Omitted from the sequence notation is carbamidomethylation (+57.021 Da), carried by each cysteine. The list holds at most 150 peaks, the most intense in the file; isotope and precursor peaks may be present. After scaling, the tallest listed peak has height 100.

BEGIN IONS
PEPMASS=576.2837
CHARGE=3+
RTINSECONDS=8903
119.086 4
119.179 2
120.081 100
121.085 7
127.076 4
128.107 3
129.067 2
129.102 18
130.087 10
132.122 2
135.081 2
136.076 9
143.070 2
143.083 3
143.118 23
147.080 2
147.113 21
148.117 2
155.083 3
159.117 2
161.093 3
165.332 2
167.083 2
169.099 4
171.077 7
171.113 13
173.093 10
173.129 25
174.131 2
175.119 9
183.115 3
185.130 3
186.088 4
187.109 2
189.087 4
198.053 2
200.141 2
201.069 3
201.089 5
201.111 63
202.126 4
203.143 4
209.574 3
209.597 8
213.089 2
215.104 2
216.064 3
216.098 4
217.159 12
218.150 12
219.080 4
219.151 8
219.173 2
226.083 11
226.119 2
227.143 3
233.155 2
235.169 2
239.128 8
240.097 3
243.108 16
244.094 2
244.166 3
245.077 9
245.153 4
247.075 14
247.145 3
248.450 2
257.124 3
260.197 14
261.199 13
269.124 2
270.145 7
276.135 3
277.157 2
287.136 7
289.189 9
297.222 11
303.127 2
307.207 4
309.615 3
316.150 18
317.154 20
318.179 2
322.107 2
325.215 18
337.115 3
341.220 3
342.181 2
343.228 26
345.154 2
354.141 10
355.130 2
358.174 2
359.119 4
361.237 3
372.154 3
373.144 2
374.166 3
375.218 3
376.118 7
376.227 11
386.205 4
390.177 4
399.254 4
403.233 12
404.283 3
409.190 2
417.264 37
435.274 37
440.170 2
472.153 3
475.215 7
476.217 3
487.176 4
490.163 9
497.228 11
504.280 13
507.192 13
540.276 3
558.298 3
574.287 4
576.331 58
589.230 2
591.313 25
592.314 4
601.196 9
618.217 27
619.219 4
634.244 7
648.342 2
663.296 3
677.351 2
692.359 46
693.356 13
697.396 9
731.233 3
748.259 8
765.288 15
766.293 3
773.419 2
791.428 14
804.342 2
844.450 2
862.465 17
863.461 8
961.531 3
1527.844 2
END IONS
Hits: no peptide assigned

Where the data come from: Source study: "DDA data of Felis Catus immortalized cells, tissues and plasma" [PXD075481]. Taxon: Felis catus. Recorded for this sample: material: brain tissue; health: healthy. Proteolysis: trypsin. Note that the data were acquired on Q Exactive HF with HCD fragmentation.